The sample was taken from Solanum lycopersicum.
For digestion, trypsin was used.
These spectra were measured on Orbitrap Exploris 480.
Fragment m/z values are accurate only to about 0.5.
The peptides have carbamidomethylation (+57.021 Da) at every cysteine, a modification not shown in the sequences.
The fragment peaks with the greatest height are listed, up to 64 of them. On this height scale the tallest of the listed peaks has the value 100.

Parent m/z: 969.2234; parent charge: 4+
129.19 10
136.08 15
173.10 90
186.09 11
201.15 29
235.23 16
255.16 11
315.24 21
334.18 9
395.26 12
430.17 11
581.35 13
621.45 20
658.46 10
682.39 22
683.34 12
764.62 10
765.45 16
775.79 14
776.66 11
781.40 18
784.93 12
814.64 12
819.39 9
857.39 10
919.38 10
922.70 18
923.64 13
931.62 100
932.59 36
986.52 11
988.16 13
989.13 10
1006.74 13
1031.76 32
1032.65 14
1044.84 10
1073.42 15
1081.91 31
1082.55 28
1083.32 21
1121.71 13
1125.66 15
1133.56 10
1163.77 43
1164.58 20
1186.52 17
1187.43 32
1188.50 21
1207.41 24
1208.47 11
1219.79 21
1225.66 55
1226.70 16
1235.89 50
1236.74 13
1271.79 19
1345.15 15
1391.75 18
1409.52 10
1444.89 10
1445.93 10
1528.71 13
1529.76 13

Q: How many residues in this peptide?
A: It has 36 residues.

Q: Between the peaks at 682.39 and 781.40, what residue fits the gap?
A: That is a gap of 99.01, so it matches valine (V) (residue mass 99.07).

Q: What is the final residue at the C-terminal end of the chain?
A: Lysine, symbol K.

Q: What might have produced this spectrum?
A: {"TVNADELDKAEFAGSYTSLPHVHGSNTNHVTSVTFK": "99%"}

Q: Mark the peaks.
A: 931.62 [y17^2+], 173.10 [a2], 1225.66 [y34^3+], 1235.89 [y23^2+], 1163.77 [y21^2+], 1187.43 [y33^3+], 1031.76 [y19^2+], 1081.91 [y20^2+], 201.15 [b2], 1207.41 [y22^2+], 682.39 [y6], 315.24 [b3], 781.40 [y7], 1391.75 [y13], 1186.52 [b11], 136.08 [imm Y], 1345.15 [y25^2+], 1529.76 [y14 13C], 581.35 [y5], 1528.71 [y14], 988.16 [y18^2+], 814.64 [y15^2+], 683.34 [y6 13C], 395.26 [y3], 986.52 [b9], 129.19 [y1-18], 1444.89 [y27^2+], 1133.56 [y10], 1409.52 [y26^2+], 1044.84 [y29^3+]

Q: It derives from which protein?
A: catechol oxidase (A0A3Q7HQM5), residues 509 to 544; number of other genes with the same peptide: 1.

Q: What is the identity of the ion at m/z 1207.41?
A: The ion y22^2+ accounts for m/z 1207.41: the last 22 residues (SYTSLPHVHGSNTNHVTSVTFK), charge 2+.